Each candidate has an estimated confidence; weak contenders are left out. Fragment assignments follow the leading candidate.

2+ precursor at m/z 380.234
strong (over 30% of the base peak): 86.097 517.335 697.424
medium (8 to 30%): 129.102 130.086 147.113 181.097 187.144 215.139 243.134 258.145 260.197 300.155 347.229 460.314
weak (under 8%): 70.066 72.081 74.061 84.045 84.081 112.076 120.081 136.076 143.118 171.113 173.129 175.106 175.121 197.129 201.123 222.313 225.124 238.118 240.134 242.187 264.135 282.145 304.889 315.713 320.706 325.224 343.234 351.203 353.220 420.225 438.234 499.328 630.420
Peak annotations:
m/z 147.113: y1
m/z 260.197: y2
m/z 347.229: y3
m/z 460.314: y4
m/z 517.335: y5
m/z 630.420: y6
m/z 315.713: y6++
m/z 243.134: b2
m/z 300.155: b3
m/z 129.102: y1-H2O
m/z 130.086: y1-NH3
m/z 242.187: y2-H2O
m/z 499.328: y5-H2O
m/z 225.124: b2-H2O
m/z 282.145: b3-H2O
m/z 215.139: a2
m/z 143.118: int(LG-CO)
m/z 171.113: int(LG)
m/z 173.129: int(LS-CO)
m/z 201.123: int(LS)
m/z 240.134: int(GLS-H2O)
m/z 258.145: int(GLS)
m/z 74.061: Imm-T
m/z 84.081: Imm-K-NH3
m/z 86.097: Imm-L/I
ID: (fo)-TLGLSIK (favoured) or T(fo)LGLSIK (outside chance)
Protein match: Plasma membrane ATPase (SMACR_02399, A0A8S8ZI81); Location: 551-557; Organism: Sordaria macrospora; Precursor neutral mass: 758.453 Da

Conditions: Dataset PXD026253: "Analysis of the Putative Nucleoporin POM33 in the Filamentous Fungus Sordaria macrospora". Species sampled: Sordaria macrospora. Conditions of this sample: material: mycelium; medium: biomalt maize medium (BMM), liquid; time: 3 days growth; extract: anti-TagRFP-T pulldown, in-gel tryptic digest. The proteins had been digested by trypsin. The instrument was Q Exactive HF. These are deconvoluted peaks, so an ion of higher charge, the precursor included, can appear at its 1+ m/z.